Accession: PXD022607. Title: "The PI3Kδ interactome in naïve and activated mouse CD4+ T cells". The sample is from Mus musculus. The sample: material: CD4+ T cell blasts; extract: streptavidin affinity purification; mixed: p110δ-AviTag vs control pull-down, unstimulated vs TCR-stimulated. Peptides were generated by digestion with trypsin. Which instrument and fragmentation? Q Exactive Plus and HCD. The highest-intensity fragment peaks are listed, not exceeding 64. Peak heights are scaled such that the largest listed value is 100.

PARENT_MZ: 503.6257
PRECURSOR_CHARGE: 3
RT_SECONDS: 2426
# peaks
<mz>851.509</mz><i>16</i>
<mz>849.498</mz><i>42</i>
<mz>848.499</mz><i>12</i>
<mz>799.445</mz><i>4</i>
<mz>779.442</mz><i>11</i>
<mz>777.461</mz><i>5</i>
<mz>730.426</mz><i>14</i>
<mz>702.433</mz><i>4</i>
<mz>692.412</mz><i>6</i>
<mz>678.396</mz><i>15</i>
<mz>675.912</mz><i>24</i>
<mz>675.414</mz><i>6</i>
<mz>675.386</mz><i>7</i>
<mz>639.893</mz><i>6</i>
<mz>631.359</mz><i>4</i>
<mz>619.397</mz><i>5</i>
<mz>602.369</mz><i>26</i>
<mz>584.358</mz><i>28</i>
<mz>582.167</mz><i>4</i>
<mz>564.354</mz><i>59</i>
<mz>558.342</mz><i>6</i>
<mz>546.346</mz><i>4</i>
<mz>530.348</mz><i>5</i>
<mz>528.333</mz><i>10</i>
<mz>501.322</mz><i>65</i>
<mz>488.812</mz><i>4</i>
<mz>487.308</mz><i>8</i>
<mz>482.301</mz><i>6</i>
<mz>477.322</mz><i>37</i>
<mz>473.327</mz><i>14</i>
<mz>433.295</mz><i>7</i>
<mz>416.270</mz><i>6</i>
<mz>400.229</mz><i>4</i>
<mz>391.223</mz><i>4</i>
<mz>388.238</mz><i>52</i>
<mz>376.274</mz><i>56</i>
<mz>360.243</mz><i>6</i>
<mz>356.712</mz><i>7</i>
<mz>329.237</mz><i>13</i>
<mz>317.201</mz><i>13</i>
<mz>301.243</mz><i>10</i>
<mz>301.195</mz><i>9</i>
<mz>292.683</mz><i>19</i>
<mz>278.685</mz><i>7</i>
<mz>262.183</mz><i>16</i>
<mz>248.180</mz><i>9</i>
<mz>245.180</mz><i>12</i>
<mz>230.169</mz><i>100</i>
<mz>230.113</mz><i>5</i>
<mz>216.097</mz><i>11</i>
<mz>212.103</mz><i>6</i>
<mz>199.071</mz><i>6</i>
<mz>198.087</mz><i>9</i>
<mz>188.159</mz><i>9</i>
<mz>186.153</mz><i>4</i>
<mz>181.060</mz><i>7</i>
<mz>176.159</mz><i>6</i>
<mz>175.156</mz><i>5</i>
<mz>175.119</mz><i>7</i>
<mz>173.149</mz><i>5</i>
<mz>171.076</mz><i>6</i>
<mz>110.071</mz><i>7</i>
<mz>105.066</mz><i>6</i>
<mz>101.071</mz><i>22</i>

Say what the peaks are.
y1+	376.274
y2+	477.322
y3+	564.354
y4+	692.412
y5+	779.442
b1+	317.201
b2+	388.238
b3+	501.322
b4+	602.369
b5+	730.426
y3-H2O+	546.346
y4-NH3+	675.386
b4-H2O+	584.358
b6-H2O+	799.445
a2+	360.243
a3+	473.327
a5+	702.433
int QS-H2O	198.087
int TQ-H2O	212.103
int QS	216.097
int TQ	230.113
imm(Q)	101.071
cleaved tag	230.169

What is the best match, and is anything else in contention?
#1 (tmt)-SALTQSQSTK(tmt)	almost certain

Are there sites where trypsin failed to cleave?
None were missed.

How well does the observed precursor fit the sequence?
The calculated m/z is 503.6277, so the error is -3.9 ppm.